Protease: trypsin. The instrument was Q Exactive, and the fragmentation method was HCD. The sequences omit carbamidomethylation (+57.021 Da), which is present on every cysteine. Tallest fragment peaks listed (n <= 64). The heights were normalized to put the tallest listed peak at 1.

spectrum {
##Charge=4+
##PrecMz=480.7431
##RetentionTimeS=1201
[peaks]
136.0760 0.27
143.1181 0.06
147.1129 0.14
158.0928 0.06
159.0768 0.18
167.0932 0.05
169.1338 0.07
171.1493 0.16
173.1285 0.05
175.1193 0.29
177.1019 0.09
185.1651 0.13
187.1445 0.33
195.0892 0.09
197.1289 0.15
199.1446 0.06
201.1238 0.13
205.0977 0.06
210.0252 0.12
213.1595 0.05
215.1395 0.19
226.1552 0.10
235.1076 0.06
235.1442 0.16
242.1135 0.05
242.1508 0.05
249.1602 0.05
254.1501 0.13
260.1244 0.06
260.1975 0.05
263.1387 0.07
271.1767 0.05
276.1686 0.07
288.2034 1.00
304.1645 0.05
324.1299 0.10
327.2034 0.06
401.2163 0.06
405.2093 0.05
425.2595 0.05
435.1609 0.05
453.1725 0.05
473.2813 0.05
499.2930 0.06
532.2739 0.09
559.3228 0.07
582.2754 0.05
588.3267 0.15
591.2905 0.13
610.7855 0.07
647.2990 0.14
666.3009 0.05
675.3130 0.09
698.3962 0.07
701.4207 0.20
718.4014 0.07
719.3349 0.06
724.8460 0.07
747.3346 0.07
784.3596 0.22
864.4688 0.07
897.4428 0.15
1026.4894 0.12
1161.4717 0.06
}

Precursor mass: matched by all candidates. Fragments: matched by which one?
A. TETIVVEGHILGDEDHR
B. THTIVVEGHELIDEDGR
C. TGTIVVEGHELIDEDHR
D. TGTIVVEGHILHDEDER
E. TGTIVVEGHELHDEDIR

E

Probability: 99%
Fragment matches:
m/z 158.0928: y1-NH3
m/z 159.0768: b2
m/z 175.1193: y1
m/z 242.1135: b3-H2O
m/z 260.1244: b3
m/z 271.1767: y2-NH3
m/z 288.2034: y2
m/z 324.1299: internal EGH
m/z 453.1725: internal EGHE
m/z 532.2739: y4
m/z 582.2754: y9²⁺
m/z 610.7855: y10²⁺
m/z 647.2990: y5
m/z 666.3009: y11-H2O²⁺
m/z 675.3130: y11²⁺
m/z 724.8460: y12²⁺
m/z 784.3596: y6
m/z 897.4428: y7
m/z 1026.4894: y8